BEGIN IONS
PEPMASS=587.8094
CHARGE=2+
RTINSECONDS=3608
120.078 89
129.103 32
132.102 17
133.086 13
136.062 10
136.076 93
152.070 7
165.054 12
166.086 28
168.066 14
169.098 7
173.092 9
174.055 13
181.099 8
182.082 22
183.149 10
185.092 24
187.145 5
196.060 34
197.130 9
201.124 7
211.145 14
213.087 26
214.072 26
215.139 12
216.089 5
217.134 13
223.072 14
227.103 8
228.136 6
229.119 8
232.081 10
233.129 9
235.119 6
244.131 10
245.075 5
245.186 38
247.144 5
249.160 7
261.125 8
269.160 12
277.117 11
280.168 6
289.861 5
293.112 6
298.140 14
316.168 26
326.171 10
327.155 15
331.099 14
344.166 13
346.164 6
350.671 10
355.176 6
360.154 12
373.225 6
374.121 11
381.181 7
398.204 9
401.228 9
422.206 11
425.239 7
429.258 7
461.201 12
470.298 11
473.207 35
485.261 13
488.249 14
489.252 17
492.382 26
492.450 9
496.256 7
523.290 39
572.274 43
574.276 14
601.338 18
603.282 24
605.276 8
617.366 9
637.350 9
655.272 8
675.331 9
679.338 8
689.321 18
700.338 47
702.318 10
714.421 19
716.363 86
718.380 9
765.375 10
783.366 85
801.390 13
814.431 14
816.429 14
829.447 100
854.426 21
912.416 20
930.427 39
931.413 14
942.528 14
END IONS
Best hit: M[Oxidation]PVEVQTELL - almost certain, 99%
PTMs: oxidation on M1 | Chemical formula: C51H87N11O18S | Monoisotopic mass: 1173.5951 Da | Explained intensity: 23% | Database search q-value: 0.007 | Protein: Zinc finger protein 131 (ZNF131, P52739) | Position in protein: 551-560 | Organism: Homo sapiens
Peak annotations: 132.102 -> y1; 181.099 -> b2-CH4SO; 245.186 -> y2; 280.168 -> b3-CH4SO; 316.168 -> a3; 326.171 -> int(PVE); 344.166 -> b3; 425.239 -> int(PVEV); 473.207 -> b4; 572.274 -> b5; 700.338 -> b6; 783.366 -> b7-H2O; 801.390 -> b7; 814.431 -> y7-NH3; 912.416 -> b8-H2O; 930.427 -> b8

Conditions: The sample was sourced from Homo sapiens. The sample: strain: C1R.B*35:01; material: B-lymphoblastoid cells; genotype: transfected with HLA-B*35:01; treatment: uninfected; extract: HLA class I peptides immunopurified with W6/32 antibody; fraction: pool 5. The experiment did not involve protease digestion of the sample. MS/MS acquired on Q Exactive.